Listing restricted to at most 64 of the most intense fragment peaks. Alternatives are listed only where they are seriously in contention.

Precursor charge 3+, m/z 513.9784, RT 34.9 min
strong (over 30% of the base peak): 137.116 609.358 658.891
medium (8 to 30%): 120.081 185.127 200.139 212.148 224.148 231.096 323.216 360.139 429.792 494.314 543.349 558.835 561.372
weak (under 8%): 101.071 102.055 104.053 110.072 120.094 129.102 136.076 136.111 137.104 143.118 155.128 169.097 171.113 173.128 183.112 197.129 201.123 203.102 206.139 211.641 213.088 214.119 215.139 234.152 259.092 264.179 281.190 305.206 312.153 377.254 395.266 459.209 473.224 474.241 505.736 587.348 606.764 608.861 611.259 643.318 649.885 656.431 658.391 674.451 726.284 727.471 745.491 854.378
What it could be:
1. SK[+8.0142]VTEEIAIPLR[+10.0083]R[+10.0083] [firm, 99%]
Formula: C48[13C]18H118N10[15N]10O20; Theoretical neutral mass: 1538.9139 Da; From protein: ATPase family AAA domain-containing protein 5 (ATAD5, Q96QE3); Observed mass: 1538.913 Da
Peak assignments:
  102.055 imm(E)
  185.127 y1
  206.139 b2-H2O
  224.148 b2
  281.190 y4++
  305.206 b3-H2O
  323.216 b3
  360.139 internal TEE
  377.254 internal PLR[+10.0083]
  395.266 internal IAIP
  429.792 y7++
  459.209 internal VTEE
  473.224 internal TEEI
  494.314 y8++
  558.835 y9++
  561.372 y4
  609.358 y10++
  649.885 y11-H2O++
  658.891 y11++
  674.451 y5
  745.491 y6

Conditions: The sample was sourced from Homo sapiens. Conditions of this sample: strain: HEK293T; material: nuclear extract pull-down; extract: mononucleosome pull-down, in-gel digest; bait: H2AK119ub1 mononucleosome and unmodified H2A mononucleosome mixed. The digesting enzyme was trypsin. These are HCD spectra acquired on Q Exactive.